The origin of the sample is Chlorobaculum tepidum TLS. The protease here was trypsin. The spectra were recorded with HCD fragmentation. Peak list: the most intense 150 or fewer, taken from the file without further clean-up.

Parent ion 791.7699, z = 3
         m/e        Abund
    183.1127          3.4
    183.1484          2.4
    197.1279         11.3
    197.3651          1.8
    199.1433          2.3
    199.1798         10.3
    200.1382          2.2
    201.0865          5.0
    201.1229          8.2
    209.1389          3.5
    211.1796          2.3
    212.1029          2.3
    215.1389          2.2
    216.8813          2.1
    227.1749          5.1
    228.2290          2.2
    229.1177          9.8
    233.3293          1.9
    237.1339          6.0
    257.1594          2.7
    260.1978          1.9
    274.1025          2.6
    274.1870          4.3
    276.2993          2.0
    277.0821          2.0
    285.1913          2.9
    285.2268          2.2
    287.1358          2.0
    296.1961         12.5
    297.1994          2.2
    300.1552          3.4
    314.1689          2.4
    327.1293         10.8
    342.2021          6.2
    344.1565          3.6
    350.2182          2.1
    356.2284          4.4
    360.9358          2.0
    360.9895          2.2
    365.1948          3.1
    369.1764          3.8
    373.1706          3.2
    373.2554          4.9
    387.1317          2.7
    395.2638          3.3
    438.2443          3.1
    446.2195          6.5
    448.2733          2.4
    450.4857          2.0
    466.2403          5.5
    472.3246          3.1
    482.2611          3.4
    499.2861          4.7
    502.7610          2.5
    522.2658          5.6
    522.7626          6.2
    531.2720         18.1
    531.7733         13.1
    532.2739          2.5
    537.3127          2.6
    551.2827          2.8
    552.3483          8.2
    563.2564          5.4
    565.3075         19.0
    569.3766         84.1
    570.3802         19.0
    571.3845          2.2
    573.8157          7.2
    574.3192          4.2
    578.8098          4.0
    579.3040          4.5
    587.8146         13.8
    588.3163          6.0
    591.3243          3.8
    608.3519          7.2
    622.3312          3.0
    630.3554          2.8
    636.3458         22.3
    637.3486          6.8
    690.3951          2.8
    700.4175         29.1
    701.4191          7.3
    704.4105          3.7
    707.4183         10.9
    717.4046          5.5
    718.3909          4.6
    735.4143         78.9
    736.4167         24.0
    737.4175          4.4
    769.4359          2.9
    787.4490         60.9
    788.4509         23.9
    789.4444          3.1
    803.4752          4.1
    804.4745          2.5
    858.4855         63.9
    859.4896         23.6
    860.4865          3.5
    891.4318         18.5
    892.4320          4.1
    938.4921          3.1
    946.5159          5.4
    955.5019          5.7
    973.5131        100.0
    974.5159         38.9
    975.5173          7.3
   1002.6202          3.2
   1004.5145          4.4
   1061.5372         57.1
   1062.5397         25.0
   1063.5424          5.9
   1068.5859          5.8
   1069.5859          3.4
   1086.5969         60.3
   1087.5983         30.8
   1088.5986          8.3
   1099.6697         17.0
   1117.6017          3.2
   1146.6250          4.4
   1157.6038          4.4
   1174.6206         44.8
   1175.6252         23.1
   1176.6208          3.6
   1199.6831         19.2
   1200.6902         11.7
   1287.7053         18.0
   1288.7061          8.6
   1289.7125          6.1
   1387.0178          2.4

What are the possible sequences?
GITNLHVPNDIIIDASMPVVVR (confident, 99%)

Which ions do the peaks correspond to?
int VP (197.1279); int VV (199.1433); int II-28 (199.1798); int DI-28 (201.1229); int HV-28 (209.1389); int PN (212.1029); int IT (215.1389); int II (227.1749); int DI (229.1177); int HV (237.1339); y2-17 (257.1594); int DAS (274.1025); y2 (274.1870); y5(2+) (285.1913); int PVV (296.1961); int PVV 13C (297.1994); int IDA (300.1552); int PND (327.1293); y6-17(2+) (342.2021); int LHV (350.2182); y3-17 (356.2284); int NLH (365.1948); b4-17 (369.1764); y3 (373.2554); int PVVV (395.2638); int TNLH (466.2403); y4 (472.3246); b5-17 (482.2611); b5 (499.2861); b10-18(2+) (522.2658); b10-17(2+) (522.7626); b10(2+) (531.2720); b10(2+) 13C (531.7733); b10(2+) 13C2 (532.2739); y5-17 (552.3483); y5 (569.3766); y5 13C (570.3802); y5 13C2 (571.3845); b11-18(2+) (578.8098); b11-17(2+) (579.3040); b11(2+) (587.8146); b11(2+) 13C (588.3163); a6 (608.3519); b6 (636.3458); b6 13C (637.3486); y6 (700.4175); y6 13C (701.4191); a7 (707.4183); b7-18 (717.4046); b7-17 (718.3909); b7 (735.4143); b7 13C (736.4167); b7 13C2 (737.4175); y7-18 (769.4359); y7 (787.4490); y7 13C (788.4509); y8 (858.4855); y8 13C (859.4896); y8 13C2 (860.4865); b9 (946.5159); y9-18 (955.5019); y9 (973.5131); y9 13C (974.5159); y9 13C2 (975.5173); b10 (1061.5372); b10 13C (1062.5397); b10 13C2 (1063.5424); y10-18 (1068.5859); y10-18 13C (1069.5859); y10 (1086.5969); y10 13C (1087.5983); y10 13C2 (1088.5986); a11 (1146.6250); b11-17 (1157.6038); b11 (1174.6206); b11 13C (1175.6252); b11 13C2 (1176.6208); y11 (1199.6831); y11 13C (1200.6902); b12 (1287.7053); b12 13C (1288.7061); b12 13C2 (1289.7125)